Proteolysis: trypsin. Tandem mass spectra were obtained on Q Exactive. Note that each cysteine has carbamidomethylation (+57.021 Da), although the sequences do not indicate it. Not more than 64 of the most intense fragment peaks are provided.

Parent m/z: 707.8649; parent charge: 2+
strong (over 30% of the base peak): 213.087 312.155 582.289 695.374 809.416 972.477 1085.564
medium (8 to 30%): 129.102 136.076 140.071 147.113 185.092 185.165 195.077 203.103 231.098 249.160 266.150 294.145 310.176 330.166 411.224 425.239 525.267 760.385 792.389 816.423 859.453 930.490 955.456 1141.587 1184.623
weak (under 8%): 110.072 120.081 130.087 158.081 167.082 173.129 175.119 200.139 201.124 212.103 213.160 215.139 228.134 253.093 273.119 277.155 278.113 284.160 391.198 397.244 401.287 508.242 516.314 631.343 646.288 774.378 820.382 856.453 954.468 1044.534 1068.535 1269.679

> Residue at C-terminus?
Lysine (K).

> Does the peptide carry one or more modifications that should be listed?
No, none.

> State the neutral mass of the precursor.
(m/z − 1.00728) × 2 = 1413.715 Da.

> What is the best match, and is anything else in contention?
ETVLYNLGNTYK (0.99)

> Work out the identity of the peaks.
{"y1": 147.113, "y2": 310.176, "y3": 411.224, "y4": 525.267, "y5": 582.289, "y6": 695.374, "y7": 809.416, "y8": 972.477, "y9": 1085.564, "y10": 1184.623, "b2": 231.098, "b3": 330.166, "y1-H2O": 129.102, "y1-NH3": 130.087, "y4-NH3": 508.242, "y7-NH3": 792.389, "y8-H2O": 954.468, "y8-NH3": 955.456, "y9-NH3": 1068.535, "b2-H2O": 213.087, "b3-H2O": 312.155, "b4-H2O": 425.239, "a2": 203.103, "internal-TV-CO": 173.129, "internal-VL-CO": 185.165, "internal-NL-CO": 200.139, "internal-TV": 201.124, "internal-VL": 213.160, "internal-NL": 228.134, "internal-LY-CO": 249.160, "internal-GNT": 273.119, "internal-LY": 277.155, "internal-YN": 278.113, "internal-LYN": 391.198, "imm(Y)": 136.076}

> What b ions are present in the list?
b2 and b3.